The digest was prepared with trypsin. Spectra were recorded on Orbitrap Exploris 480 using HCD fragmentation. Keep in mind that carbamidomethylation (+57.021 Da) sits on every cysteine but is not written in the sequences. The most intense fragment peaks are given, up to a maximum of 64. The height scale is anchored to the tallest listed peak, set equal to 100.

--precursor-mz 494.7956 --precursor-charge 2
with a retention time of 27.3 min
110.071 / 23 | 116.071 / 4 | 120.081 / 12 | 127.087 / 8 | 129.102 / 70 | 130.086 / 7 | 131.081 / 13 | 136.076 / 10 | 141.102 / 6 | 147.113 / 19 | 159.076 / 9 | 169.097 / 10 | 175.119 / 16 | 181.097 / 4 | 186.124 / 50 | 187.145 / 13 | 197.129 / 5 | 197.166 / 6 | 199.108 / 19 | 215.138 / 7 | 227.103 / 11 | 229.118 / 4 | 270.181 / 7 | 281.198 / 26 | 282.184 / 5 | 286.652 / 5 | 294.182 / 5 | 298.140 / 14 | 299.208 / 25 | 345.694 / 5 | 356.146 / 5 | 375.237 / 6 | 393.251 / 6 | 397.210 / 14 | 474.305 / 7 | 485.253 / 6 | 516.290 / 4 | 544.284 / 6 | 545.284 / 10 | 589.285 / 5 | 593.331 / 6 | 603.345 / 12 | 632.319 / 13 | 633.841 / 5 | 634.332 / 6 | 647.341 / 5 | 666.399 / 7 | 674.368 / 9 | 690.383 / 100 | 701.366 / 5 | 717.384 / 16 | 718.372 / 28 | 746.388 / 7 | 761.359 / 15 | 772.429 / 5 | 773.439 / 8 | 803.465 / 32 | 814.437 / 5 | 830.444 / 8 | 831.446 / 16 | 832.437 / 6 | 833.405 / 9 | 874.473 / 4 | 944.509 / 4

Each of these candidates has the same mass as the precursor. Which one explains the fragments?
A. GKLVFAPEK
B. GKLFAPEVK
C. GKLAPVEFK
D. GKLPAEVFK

D, GKLPAEVFK. Per candidate, the matched b and y ions number 6 for A, 6 for B, 7 for C and 9 for D.

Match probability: 0.99
Assignments: 120.081 = imm(F); 129.102 = y1-H2O; 130.086 = y1-NH3; 147.113 = y1; 169.097 = b2-NH3; 186.124 = b2; 281.198 = b3-H2O; 282.184 = b3-NH3; 294.182 = y2; 298.140 = internal PAE; 299.208 = b3; 345.694 = y6 2+; 375.237 = y3-H2O; 393.251 = y3; 397.210 = internal PAEV; 593.331 = y5; 690.383 = y6; 803.465 = y7